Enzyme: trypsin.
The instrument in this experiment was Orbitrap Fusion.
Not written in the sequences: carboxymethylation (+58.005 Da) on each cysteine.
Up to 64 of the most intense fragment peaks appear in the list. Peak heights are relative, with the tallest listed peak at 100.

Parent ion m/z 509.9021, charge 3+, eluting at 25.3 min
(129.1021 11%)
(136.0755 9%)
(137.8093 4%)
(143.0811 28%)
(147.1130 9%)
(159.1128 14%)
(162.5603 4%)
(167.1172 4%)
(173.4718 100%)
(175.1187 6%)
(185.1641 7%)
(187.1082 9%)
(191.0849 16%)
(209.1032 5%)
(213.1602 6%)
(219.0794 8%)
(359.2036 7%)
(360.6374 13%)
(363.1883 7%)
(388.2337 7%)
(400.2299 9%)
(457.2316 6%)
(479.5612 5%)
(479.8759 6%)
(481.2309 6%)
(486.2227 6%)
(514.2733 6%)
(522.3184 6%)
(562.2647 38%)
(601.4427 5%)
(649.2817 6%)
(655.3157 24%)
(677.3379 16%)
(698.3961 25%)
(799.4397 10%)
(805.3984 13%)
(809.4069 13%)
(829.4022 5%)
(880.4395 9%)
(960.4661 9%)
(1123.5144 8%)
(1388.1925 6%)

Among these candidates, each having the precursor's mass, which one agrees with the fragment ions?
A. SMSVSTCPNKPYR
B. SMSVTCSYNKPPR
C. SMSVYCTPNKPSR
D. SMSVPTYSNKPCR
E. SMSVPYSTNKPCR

Option C, SMSVYCTPNKPSR.

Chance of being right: 99%
Fragment annotation:
562.2647 → y9++
698.3961 → y6
655.3157 → y11++
191.0849 → a2
799.4397 → y7
960.4661 → y8
400.2299 → y7++
136.0755 → immonium Y
1123.5144 → y9
219.0794 → b2
359.2036 → y3
175.1187 → y1